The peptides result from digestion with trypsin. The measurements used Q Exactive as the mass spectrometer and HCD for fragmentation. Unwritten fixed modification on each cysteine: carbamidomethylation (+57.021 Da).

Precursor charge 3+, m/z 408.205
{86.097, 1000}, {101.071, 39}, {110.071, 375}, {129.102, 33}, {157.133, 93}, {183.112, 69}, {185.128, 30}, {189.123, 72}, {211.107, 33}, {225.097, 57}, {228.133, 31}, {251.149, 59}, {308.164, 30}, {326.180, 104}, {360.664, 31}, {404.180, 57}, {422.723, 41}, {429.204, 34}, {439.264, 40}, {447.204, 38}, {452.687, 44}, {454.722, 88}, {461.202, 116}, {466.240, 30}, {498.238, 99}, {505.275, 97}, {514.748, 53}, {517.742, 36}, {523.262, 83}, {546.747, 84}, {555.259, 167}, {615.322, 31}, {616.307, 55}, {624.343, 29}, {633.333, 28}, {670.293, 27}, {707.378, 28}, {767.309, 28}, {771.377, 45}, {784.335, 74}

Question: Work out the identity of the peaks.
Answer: 86.097 imm L/I | 110.071 imm H | 157.133 int. AL-CO | 185.128 int. AL | 189.123 y2 | 211.107 b2-NH3 | 225.097 int. SH | 228.133 b2 | 251.149 int. LH | 326.180 y3 | 422.723 y8-CH4SO^2 | 439.264 y4 | 454.722 y8^2 | 466.240 y9-CH4SO^2 | 498.238 y9^2 | 517.742 b9^2 | 523.262 y10-CH4SO^2 | 546.747 y10-NH3^2 | 555.259 y10^2 | 624.343 y6 | 707.378 y7-CH4SO | 767.309 b7-NH3 | 771.377 y7 | 784.335 b7

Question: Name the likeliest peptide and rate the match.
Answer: LNSHM(+15.99)NALHLG
Assignment confidence: 99%

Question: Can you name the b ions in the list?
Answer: b2, b7 and b9.